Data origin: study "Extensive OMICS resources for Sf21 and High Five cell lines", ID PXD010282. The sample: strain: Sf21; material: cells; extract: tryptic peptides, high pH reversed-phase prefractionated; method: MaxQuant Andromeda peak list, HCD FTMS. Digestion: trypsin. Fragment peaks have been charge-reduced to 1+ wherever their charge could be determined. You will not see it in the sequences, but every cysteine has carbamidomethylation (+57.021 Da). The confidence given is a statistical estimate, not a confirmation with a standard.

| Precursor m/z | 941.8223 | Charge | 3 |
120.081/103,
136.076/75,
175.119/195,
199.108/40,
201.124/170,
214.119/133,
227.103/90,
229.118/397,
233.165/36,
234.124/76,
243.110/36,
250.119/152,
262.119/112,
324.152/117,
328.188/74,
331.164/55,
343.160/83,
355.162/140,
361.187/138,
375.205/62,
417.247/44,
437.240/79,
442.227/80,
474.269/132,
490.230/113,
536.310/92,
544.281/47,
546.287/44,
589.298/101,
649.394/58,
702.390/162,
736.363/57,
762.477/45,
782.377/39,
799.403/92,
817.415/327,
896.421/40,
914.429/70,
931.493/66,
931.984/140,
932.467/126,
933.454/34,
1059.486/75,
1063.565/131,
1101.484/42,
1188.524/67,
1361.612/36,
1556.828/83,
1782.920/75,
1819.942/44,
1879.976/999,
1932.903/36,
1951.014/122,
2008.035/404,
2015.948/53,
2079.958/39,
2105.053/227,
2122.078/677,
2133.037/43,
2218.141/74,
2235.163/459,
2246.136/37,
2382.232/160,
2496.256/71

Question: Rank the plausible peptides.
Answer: VEVNFINGAPPELVLLGEN[Deamidated]DRELER, probability 0.95

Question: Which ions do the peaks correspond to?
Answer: 120.081 (imm F), 175.119 (y1), 199.108 (internal PE-CO), 201.124 (a2), 214.119 (internal VN), 227.103 (internal PE), 229.118 (b2), 234.124 (internal NF-CO), 243.110 (internal NGA), 262.119 (internal NF), 328.188 (b3), 343.160 (internal EVN), 361.187 (internal VNF), 375.205 (internal NFI), 417.247 (y3), 437.240 (internal PPEL), 442.227 (b4), 474.269 (internal VNFI), 490.230 (internal EVNF), 536.310 (internal PPELV), 546.287 (y4), 589.298 (b5), 649.394 (internal PPELVL), 799.403 (b7-NH3), 817.415 (y6), 914.429 (y7-H2O), 931.493 (y16-H2O(2+)), 931.984 (y16-NH3(2+)), 1101.484 (y9-NH3), 1556.828 (y13), 1782.920 (y15), 1879.976 (y16), 1951.014 (y17), 2008.035 (y18), 2105.053 (b20-NH3), 2122.078 (b20), 2218.141 (y20-NH3), 2235.163 (y20), 2382.232 (y21), 2496.256 (y22)

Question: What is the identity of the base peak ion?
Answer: m/z 1879.976 is identified as y16, representing the last 16 residues (PPELVLLGENDRELER), charge 1+.